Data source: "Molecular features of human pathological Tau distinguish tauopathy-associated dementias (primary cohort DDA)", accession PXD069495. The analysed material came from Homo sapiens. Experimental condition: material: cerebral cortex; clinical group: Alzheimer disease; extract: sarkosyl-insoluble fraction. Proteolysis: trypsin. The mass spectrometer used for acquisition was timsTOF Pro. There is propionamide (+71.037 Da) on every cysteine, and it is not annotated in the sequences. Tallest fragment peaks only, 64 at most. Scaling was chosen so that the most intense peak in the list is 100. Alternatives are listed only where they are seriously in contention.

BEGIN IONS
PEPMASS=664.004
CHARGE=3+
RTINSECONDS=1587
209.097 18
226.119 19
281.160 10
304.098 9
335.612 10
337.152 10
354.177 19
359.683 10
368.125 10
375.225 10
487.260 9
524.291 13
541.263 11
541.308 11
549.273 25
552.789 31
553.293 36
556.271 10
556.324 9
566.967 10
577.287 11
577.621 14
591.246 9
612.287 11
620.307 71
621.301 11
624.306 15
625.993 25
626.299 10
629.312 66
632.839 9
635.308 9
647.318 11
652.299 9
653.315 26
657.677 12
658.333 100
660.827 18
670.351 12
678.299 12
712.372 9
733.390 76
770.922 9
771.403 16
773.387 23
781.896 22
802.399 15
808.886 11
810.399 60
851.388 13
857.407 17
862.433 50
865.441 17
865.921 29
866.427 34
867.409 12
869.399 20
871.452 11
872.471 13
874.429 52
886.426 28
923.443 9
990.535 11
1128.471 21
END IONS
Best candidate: NKQGLETDNKELACEVK
Confidence: very strong
Modifications: only the fixed ones
Molecular formula: C82H140N24O31S
Calculated monoisotopic mass: 1988.9837 Da
Matched intensity: 56%
Cleavages seen: 13 of 16
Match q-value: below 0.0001
From protein: Myosin-10 (MYH10, P35580)
Protein positions: 1225-1241
Species: Homo sapiens
Measured neutral mass: 1988.990 Da
Residues whose order the peaks leave open: N1-K2, E15-K17
Fragment ions: 226.119 is b2-NH3+ | 304.098 is CE internal | 354.177 is b3-NH3+ | 375.225 is y3+ | 487.260 is y8-NH3++ | 541.308 is b5+ | 549.273 is y4+ | 552.789 is y9++ | 553.293 is y9++ isotope | 556.271 is b10-NH3++ | 620.307 is y5+ | 629.312 is b11++ | 660.827 is y11++ | 670.351 is b6+ | 733.390 is y6+ | 771.403 is b7+ | 781.896 is y13++ | 810.399 is y14++ | 862.433 is y7+ | 865.921 is y15-NH3++ | 866.427 is y15-NH3++ isotope | 869.399 is b8-NH3+ | 874.429 is y15++ | 886.426 is b8+ | 990.535 is y8+